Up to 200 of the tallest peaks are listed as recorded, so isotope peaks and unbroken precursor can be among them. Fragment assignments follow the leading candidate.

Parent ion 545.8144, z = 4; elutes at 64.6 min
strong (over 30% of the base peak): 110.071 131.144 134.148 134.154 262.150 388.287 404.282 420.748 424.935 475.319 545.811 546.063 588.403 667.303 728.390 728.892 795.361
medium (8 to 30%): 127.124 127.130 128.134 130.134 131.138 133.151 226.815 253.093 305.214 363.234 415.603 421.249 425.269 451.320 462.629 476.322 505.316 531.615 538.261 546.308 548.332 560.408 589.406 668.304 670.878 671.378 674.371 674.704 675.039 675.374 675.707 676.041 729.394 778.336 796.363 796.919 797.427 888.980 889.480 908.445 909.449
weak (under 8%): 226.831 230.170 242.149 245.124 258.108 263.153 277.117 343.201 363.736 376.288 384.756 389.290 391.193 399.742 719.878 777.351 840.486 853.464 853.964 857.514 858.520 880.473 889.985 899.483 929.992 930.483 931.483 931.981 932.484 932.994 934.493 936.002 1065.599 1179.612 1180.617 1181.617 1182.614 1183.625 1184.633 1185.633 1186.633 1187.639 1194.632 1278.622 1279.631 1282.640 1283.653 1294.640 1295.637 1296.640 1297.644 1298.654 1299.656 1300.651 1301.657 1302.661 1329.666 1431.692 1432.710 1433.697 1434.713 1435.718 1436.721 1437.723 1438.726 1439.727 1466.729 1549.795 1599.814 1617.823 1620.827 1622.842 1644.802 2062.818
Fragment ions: 110.07 = imm H | 127.12 = tag reporter | 127.13 = tag reporter | 128.13 = tag reporter | 130.13 = tag reporter | 131.14 = tag reporter | 131.14 = tag reporter | 133.15 = tag reporter | 134.15 = tag reporter | 134.15 = tag reporter | 242.15 = internal-LQ | 245.12 = y2-NH3 | 253.09 = internal-HD | 258.11 = internal-QE | 262.15 = y2 | 263.15 = y2 isotope | 277.12 = internal-EF | 305.21 = whole tag | 363.23 = b4^2+ | 363.74 = b4^2+ isotope | 376.29 = a1 | 391.19 = y3 | 404.28 = b1 | 420.75 = b5^2+ | 421.25 = b5^2+ isotope | 424.94 = b6^3+ | 425.27 = b6^3+ isotope | 462.63 = b7^3+ | 475.32 = b2 | 476.32 = b2 isotope | 505.32 = b8^3+ | 531.62 = y10^3+ | 538.26 = y4 | 545.81 = parent^4+ | 546.06 = parent^4+ isotope | 548.33 = b9^3+ | 560.41 = a3 | 588.40 = b3 | 589.41 = b3 isotope | 667.30 = y5 | 668.30 = y5 isotope | 670.88 = y8^2+ | 671.38 = y8^2+ isotope | 719.88 = y9-NH3^2+ | 728.39 = y9^2+ | 728.89 = y9^2+ isotope | 729.39 = y9^2+ 2nd isotope | 777.35 = y6-H2O | 778.34 = y6-NH3 | 795.36 = y6 | 796.36 = y6 isotope | 796.92 = y10^2+ | 797.43 = y10^2+ isotope | 840.49 = b5 | 853.46 = y11^2+ | 853.96 = y11^2+ isotope | 880.47 = y12-NH3^2+ | 888.98 = y12^2+ | 889.48 = y12^2+ isotope | 889.99 = y12^2+ 2nd isotope | 908.45 = y7 | 909.45 = y7 isotope
Sequences that fit:
  (tmtpro)-VALHDK(tmtpro)LQEFESR, firm, 99%
Modified residues: a TMTpro tag on the N-terminus and a TMTpro tag on K6
Molecular formula: C85[13C]14H160N22[15N]4O28
Monoisotopic mass: 2179.2246 Da
Share of listed intensity explained: 81%
Protein match: Lipoprotein (Bd3070, Q6MIS8)
Protein positions: 107-119
Neutral mass: 2179.228 Da

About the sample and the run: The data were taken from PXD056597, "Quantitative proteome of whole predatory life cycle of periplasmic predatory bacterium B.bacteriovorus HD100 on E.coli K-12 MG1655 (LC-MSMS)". Organism: Bdellovibrio bacteriovorus HD100. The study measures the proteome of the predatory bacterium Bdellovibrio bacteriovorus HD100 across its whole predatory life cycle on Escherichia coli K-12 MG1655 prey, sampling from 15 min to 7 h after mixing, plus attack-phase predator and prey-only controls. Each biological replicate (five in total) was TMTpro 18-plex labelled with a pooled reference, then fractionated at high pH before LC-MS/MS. The sample: strain: HD100 and K-12 MG1655; material: cell pellet; genotype: wild type; medium: Ca/HEPES buffer. Digestion was done with trypsin. Source instrument: Orbitrap Fusion Lumos.